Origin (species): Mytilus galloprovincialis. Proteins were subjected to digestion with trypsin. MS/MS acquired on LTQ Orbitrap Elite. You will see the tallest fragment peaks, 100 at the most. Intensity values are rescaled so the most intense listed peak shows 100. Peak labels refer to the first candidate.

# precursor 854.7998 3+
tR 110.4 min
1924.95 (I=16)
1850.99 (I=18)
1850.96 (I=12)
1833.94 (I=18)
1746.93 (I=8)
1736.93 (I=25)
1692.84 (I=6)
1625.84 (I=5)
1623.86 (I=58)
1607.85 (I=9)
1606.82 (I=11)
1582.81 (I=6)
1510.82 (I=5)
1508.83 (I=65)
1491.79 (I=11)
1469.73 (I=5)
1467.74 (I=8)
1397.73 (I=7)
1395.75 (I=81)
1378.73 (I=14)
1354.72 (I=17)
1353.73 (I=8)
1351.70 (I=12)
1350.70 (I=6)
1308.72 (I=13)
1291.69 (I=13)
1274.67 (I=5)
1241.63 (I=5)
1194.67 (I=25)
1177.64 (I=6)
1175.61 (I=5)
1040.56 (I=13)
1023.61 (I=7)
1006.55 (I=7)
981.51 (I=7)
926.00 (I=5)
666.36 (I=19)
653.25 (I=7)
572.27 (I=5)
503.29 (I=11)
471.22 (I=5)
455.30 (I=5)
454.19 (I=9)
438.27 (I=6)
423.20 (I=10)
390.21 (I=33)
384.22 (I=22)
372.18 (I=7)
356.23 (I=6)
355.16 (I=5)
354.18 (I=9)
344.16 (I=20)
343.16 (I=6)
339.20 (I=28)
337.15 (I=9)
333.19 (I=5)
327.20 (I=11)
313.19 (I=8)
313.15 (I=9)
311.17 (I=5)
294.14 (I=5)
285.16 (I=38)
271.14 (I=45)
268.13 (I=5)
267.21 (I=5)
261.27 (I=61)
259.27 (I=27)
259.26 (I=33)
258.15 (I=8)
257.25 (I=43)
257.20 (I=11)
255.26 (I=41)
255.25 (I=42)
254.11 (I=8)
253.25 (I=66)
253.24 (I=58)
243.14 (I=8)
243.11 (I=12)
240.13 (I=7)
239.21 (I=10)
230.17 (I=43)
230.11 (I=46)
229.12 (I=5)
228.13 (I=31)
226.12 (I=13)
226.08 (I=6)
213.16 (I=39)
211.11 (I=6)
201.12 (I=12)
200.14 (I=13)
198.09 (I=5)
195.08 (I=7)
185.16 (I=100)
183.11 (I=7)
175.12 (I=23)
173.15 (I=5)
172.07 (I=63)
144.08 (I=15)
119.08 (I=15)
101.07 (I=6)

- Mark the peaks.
  101.07 imm(Q); 175.12 y1; 185.16 a2; 213.16 b2; 228.13 internal IGG; 230.17 cleaved tag; 240.13 internal GVT-H2O; 243.14 y5-H2O 2+; 258.15 internal GVT; 271.14 internal NGV; 285.16 internal LNG; 327.20 b3; 333.19 y3; 343.16 internal NLD; 344.16 internal TQN; 356.23 a4; 384.22 b4; 390.21 y4; 471.22 internal QNLD; 503.29 y5; 666.36 y6; 926.00 y15 2+; 981.51 y16-NH3 2+; 1023.61 y7; 1040.56 y17 2+; 1175.61 y20 2+; 1177.64 y9-NH3; 1194.67 y9; 1291.69 y10-NH3; 1308.72 y10; 1350.70 b13-H2O; 1351.70 b13-NH3; 1378.73 y11-NH3; 1395.75 y11; 1508.83 y12; 1606.82 y13-NH3; 1623.86 y13; 1736.93 y14; 1850.99 y15

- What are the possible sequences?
  VLNGVTQNLDISNGNK(+229.16)YIGGTR (confident)

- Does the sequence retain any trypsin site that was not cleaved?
  It contains 1, located after K16.

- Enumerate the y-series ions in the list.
  y1, y3, y4, y5, y6, y7, y9, y10, y11, y12, y13, y14, y15, y17 and y20.

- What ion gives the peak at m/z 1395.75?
  m/z 1395.75 is y11: the last 11 residues (SNGNKYIGGTR), charge 1+.

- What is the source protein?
  Hemicentin (MGAL_10B047027, A0A8B6FU41), residues 1279 to 1300.